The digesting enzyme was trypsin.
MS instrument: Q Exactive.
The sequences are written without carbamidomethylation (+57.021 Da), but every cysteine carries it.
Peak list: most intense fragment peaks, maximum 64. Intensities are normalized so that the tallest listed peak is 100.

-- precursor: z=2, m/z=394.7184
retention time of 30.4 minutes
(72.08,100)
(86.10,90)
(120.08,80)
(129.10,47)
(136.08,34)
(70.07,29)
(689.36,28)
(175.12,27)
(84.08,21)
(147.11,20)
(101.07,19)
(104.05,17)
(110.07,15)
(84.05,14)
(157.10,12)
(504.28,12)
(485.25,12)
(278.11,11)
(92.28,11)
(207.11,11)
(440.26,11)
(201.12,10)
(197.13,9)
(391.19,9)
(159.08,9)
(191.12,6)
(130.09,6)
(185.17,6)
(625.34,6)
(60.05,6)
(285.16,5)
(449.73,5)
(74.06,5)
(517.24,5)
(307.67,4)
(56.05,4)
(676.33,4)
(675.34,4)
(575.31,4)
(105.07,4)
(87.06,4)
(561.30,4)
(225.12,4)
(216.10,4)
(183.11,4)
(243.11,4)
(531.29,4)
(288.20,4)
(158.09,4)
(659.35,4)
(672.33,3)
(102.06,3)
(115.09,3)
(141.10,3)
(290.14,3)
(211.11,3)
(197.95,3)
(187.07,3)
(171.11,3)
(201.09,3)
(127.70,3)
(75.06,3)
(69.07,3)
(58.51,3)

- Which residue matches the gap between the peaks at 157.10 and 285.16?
  The peaks are 128.06 apart, matching glutamine (Q) with residue mass 128.06.

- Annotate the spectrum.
  72.08 immonium V; 74.06 immonium T; 84.05 immonium Q-NH3; 86.10 immonium L/I; 101.07 immonium Q; 129.10 a2; 157.10 b2; 158.09 y1-NH3; 175.12 y1; 285.16 b3; 290.14 y2; 307.67 y5-H2O 2+; 391.19 y3; 504.28 y4; 672.33 y6-NH3; 689.36 y6

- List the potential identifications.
  VGQLTDR - firm, 98%

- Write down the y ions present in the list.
  y1, y2, y3, y4 and y6.

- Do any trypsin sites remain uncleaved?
  Zero.

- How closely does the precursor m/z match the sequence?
  Taking 394.7167 as the calculated m/z, the error equals +4.3 ppm.

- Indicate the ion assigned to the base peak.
  m/z 72.08 = immonium V; the immonium ion of valine.